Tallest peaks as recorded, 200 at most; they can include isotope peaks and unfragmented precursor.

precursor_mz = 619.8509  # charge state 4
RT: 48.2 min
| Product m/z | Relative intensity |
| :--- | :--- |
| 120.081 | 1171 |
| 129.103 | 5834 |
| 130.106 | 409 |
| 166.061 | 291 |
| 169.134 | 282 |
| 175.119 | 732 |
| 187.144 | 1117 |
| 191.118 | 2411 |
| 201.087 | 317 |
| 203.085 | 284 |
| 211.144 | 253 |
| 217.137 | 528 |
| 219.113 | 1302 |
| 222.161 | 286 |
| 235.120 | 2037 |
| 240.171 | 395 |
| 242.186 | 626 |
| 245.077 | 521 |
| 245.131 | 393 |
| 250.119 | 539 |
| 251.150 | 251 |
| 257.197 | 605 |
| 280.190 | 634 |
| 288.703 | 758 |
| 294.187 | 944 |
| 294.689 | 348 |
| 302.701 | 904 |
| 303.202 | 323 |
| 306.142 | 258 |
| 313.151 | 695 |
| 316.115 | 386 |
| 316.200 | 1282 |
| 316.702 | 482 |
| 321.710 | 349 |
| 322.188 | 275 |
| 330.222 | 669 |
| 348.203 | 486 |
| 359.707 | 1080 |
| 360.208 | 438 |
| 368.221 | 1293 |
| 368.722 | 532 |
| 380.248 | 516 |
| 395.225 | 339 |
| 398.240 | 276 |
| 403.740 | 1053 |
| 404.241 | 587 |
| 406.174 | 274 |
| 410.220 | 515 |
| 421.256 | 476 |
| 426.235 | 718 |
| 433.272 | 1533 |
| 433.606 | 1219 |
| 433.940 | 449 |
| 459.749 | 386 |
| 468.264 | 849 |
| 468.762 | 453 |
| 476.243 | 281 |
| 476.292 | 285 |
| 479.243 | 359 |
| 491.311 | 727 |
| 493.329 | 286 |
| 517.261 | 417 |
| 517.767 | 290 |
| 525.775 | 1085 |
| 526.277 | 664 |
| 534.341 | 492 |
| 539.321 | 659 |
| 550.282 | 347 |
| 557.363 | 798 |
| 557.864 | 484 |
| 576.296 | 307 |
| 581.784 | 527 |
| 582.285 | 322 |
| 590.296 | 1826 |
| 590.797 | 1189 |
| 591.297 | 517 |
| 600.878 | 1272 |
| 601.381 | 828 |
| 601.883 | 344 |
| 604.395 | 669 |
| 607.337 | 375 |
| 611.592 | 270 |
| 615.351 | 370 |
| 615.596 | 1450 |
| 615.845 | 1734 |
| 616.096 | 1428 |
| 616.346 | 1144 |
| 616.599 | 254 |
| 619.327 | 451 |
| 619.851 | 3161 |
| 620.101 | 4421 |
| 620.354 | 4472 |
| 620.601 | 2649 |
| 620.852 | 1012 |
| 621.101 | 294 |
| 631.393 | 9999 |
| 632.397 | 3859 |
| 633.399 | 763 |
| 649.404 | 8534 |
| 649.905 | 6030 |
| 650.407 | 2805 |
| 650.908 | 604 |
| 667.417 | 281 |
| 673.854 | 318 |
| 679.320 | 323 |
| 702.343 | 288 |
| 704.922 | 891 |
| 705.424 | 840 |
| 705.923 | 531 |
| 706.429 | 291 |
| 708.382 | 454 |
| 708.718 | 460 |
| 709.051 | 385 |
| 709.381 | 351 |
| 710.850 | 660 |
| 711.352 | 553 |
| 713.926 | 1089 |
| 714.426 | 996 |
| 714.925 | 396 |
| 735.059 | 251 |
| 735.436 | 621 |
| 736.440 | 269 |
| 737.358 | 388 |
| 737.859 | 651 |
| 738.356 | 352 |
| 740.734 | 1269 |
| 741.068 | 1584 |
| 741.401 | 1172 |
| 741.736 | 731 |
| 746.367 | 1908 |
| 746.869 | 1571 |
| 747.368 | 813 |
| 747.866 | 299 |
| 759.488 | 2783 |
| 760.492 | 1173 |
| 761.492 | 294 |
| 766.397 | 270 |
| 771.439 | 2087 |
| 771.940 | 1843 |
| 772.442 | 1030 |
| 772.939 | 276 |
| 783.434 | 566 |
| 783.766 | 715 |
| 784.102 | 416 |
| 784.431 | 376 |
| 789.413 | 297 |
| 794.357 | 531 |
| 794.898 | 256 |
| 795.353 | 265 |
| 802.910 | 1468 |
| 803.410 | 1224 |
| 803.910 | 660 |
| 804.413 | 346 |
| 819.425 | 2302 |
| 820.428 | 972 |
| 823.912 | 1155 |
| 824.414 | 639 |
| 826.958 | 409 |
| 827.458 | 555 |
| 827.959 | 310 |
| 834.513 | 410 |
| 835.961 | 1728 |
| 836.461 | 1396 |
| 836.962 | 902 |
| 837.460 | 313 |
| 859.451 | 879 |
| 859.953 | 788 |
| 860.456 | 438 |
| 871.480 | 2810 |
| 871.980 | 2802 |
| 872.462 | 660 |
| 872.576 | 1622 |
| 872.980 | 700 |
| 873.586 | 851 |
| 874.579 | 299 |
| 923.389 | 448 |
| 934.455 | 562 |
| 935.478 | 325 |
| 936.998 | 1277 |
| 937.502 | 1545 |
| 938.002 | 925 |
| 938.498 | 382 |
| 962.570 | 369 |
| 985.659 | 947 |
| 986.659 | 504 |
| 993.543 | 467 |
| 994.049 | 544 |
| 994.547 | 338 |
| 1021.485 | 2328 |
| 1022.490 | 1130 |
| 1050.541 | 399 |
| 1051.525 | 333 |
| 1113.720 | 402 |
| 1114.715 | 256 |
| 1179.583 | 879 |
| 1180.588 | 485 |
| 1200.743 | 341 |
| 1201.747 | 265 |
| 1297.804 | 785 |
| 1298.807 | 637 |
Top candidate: KKPHLMAEDEPSGALLKPLVFR, 99%
Modifications: none; Formula: C113H186N30O30S; Theoretical neutral mass: 2475.3672 Da; Mass error: +2.9 ppm; Protein match: Probable tubulin polyglutamylase TTLL2 (TTLL2, Q9BWV7); Precursor neutral mass: 2475.374 Da; Order not shown by the fragments: none
Fragment assignments:
m/z 631.39: y5+
m/z 649.40: y12++
m/z 649.91: y12++ M+1
m/z 129.10: b2++
m/z 620.35: parent++++ M+2
m/z 620.10: parent++++ M+1
m/z 632.40: y5+ M+1
m/z 619.85: parent++++
m/z 871.48: y16++
m/z 650.41: y12++ M+2
m/z 871.98: y16++ M+1
m/z 759.49: y6+
m/z 620.60: parent++++ M+3
m/z 771.44: y14++
m/z 235.12: int. PH
m/z 746.37: b14++
m/z 771.94: y14++ M+1
m/z 590.30: b10++
m/z 615.85: parent-NH3++++ M+1
m/z 835.96: y15++
m/z 872.58: y7+
m/z 741.07: y20+++ M+1
m/z 746.87: b14++ M+1
m/z 937.50: y17++ M+1
m/z 433.27: y12+++
m/z 802.91: b15++
m/z 615.60: parent-NH3++++
m/z 616.10: parent-NH3++++ M+2
m/z 836.46: y15++ M+1
m/z 368.22: b6++
m/z 316.20: y5++
m/z 937.00: y17++
m/z 600.88: y11++
m/z 740.73: y20+++
m/z 803.41: b15++ M+1
m/z 433.61: y12+++ M+1
m/z 590.80: b10++ M+1
m/z 760.49: y6+ M+1
m/z 741.40: y20+++ M+2
m/z 120.08: F immonium
m/z 616.35: parent-NH3++++ M+3
m/z 713.93: y13++
m/z 525.78: b9++
m/z 359.71: b6-NH3++
m/z 403.74: b7++
m/z 772.44: y14++ M+2
m/z 714.43: y13++ M+1
m/z 985.66: y8+
m/z 294.19: b5-NH3++
m/z 938.00: y17++ M+2
m/z 302.70: b5++
m/z 836.96: y15++ M+2
m/z 704.92: y13-H2O++
m/z 1179.58: b10+
m/z 859.45: b16++
m/z 873.59: y7+ M+1
m/z 468.26: b8++
m/z 705.42: y13-H2O++ M+1
m/z 601.38: y11++ M+1
m/z 747.37: b14++ M+2
m/z 557.36: y10++
m/z 859.95: b16++ M+1
m/z 1297.80: y12+
m/z 633.40: y5+ M+2
m/z 175.12: y1+
m/z 741.74: y20+++ M+3
m/z 491.31: b4+
m/z 426.24: int. PSGAL
m/z 783.77: y21+++ M+1
m/z 313.15: int. PSGA
m/z 604.40: b5+
m/z 526.28: b9++ M+1
m/z 710.85: b13++
m/z 803.91: b15++ M+2
m/z 539.32: int. PSGALL
m/z 737.86: b14-NH3++
m/z 1298.81: y12+ M+1
m/z 242.19: int. LK
m/z 735.44: b6+
m/z 257.20: b2+
m/z 650.91: y12++ M+3
m/z 404.24: b7++ M+1
m/z 783.43: y21+++
m/z 827.46: y15-H2O++ M+1
m/z 711.35: b13++ M+1
m/z 994.05: y18++ M+1
m/z 368.72: b6++ M+1
m/z 705.92: y13-H2O++ M+2
m/z 217.14: int. LM-CO
m/z 581.78: b10-NH3++
m/z 245.08: int. ED
m/z 591.30: b10++ M+2
m/z 380.25: y6++
m/z 986.66: y8+ M+1
m/z 534.34: y4+
m/z 348.20: int. PHL
m/z 1180.59: b10+ M+1
m/z 557.86: y10++ M+1
m/z 316.70: y5++ M+1
m/z 421.26: y3+
m/z 993.54: y18++
m/z 708.72: y19+++ M+1
m/z 708.38: y19+++
m/z 468.76: b8++ M+1
m/z 433.94: y12+++ M+2
m/z 360.21: b6-NH3++ M+1
m/z 860.46: b16++ M+2
m/z 517.26: b9-NH3++
m/z 784.10: y21+++ M+2
m/z 826.96: y15-H2O++
m/z 1113.72: y10+
m/z 1050.54: b9+
m/z 714.93: y13++ M+2
m/z 240.17: b2-NH3+
m/z 245.13: int. LM
m/z 737.36: b14-H2O++
m/z 316.12: int. AED
m/z 459.75: b8-NH3++
m/z 709.05: y19+++ M+2
m/z 938.50: y17++ M+3
m/z 784.43: y21+++ M+3
m/z 615.35: parent-H2O++++
m/z 479.24: int. PHLM
m/z 738.36: b14-NH3++ M+1
m/z 709.38: y19+++ M+3
m/z 294.69: b5-NH3++ M+1
m/z 550.28: int. PHLMA
m/z 804.41: b15++ M+3
m/z 601.88: y11++ M+2
m/z 1200.74: y11+
m/z 395.23: b7-NH3++
m/z 994.55: y18++ M+2
m/z 679.32: int. PHLMAE
m/z 303.20: b5++ M+1
m/z 582.29: b10-NH3++ M+1
m/z 201.09: int. AE
m/z 837.46: y15++ M+3
m/z 827.96: y15-H2O++ M+2
m/z 747.87: b14++ M+3
m/z 761.49: y6+ M+2
m/z 706.43: y13-H2O++ M+3
m/z 517.77: b9-NH3++ M+1
m/z 702.34: b13-NH3++
m/z 493.33: y8++
m/z 476.29: y13+++
m/z 203.09: int. MA
m/z 772.94: y14++ M+3
m/z 322.19: y2+
m/z 736.44: b6+ M+1
m/z 1201.75: y11+ M+1
m/z 1114.72: y10+ M+1
m/z 211.14: int. PL
m/z 251.15: int. HL

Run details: The sample derives from Homo sapiens. Cleavage enzyme: trypsin. MS/MS fragmentation: HCD.